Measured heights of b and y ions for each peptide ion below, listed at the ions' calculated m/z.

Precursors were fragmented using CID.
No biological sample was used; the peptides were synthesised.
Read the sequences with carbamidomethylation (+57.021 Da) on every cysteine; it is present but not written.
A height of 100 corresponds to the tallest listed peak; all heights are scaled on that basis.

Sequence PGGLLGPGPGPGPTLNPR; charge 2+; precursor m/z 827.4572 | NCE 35
MZ: 272.1717; ab: 8; annotation: y2
MZ: 325.1870; ab: 14; annotation: b4
MZ: 386.2146; ab: 9; annotation: y3
MZ: 438.2711; ab: 15; annotation: b5
MZ: 495.2926; ab: 17; annotation: b6
MZ: 499.2987; ab: 4; annotation: y4
MZ: 503.2774; ab: 7; annotation: y10^2+
MZ: 531.7881; ab: 2; annotation: y11^2+
MZ: 580.3146; ab: 22; annotation: y12^2+
MZ: 592.3453; ab: 3; annotation: b7
MZ: 600.3464; ab: 2; annotation: y5
MZ: 608.8253; ab: 29; annotation: y13^2+
MZ: 649.3668; ab: 7; annotation: b8
MZ: 665.3673; ab: 16; annotation: y14^2+
MZ: 697.3992; ab: 10; annotation: y6
MZ: 721.9094; ab: 2; annotation: y15^2+
MZ: 746.4196; ab: 1; annotation: b9
MZ: 750.4201; ab: 7; annotation: y16^2+
MZ: 754.4206; ab: 3; annotation: y7
MZ: 778.9308; ab: 2; annotation: y17^2+
MZ: 803.4410; ab: 7; annotation: b10
MZ: 851.4734; ab: 25; annotation: y8
MZ: 908.4948; ab: 5; annotation: y9
MZ: 957.5153; ab: 3; annotation: b12
MZ: 1005.5476; ab: 41; annotation: y10
MZ: 1054.5680; ab: 1; annotation: b13
MZ: 1062.5691; ab: 10; annotation: y11
MZ: 1155.6157; ab: 2; annotation: b14
MZ: 1159.6218; ab: 100; annotation: y12
MZ: 1216.6433; ab: 82; annotation: y13
MZ: 1268.6997; ab: 9; annotation: b15
MZ: 1329.7274; ab: 14; annotation: y14
MZ: 1382.7427; ab: 13; annotation: b16
MZ: 1479.7954; ab: 1; annotation: b17

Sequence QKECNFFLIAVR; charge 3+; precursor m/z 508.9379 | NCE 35
MZ: 173.1159; ab: 2; annotation: y3^2+
MZ: 175.1190; ab: 7; annotation: y1
MZ: 229.6579; ab: 5; annotation: y4^2+
MZ: 257.1608; ab: 2; annotation: b2
MZ: 274.1874; ab: 13; annotation: y2
MZ: 286.2000; ab: 10; annotation: y5^2+
MZ: 330.6421; ab: 1; annotation: b5^2+
MZ: 345.2245; ab: 49; annotation: y3
MZ: 359.7342; ab: 9; annotation: y6^2+
MZ: 386.2034; ab: 2; annotation: b3
MZ: 404.1763; ab: 19; annotation: b6^2+
MZ: 433.2683; ab: 7; annotation: y7^2+
MZ: 458.3085; ab: 100; annotation: y4
MZ: 477.7105; ab: 27; annotation: b7^2+
MZ: 490.2898; ab: 39; annotation: y8^2+
MZ: 534.2526; ab: 33; annotation: b8^2+
MZ: 546.2341; ab: 3; annotation: b4
MZ: 570.3051; ab: 4; annotation: y9^2+
MZ: 571.3926; ab: 97; annotation: y5
MZ: 590.7946; ab: 19; annotation: b9^2+
MZ: 626.3132; ab: 14; annotation: b10^2+
MZ: 634.8264; ab: 15; annotation: y10^2+
MZ: 660.2770; ab: 5; annotation: b5
MZ: 675.8474; ab: 4; annotation: b11^2+
MZ: 698.8739; ab: 7; annotation: y11^2+
MZ: 718.4610; ab: 42; annotation: y6
MZ: 807.3454; ab: 9; annotation: b6
MZ: 954.4138; ab: 5; annotation: b7
MZ: 1067.4979; ab: 3; annotation: b8

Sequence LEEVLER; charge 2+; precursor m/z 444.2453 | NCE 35
MZ: 175.1190; ab: 3; annotation: y1
MZ: 243.1339; ab: 47; annotation: b2
MZ: 304.1616; ab: 9; annotation: y2
MZ: 372.1765; ab: 13; annotation: b3
MZ: 417.2456; ab: 21; annotation: y3
MZ: 471.2449; ab: 8; annotation: b4
MZ: 516.3140; ab: 20; annotation: y4
MZ: 584.3290; ab: 4; annotation: b5
MZ: 645.3566; ab: 100; annotation: y5
MZ: 713.3716; ab: 2; annotation: b6
MZ: 774.3992; ab: 9; annotation: y6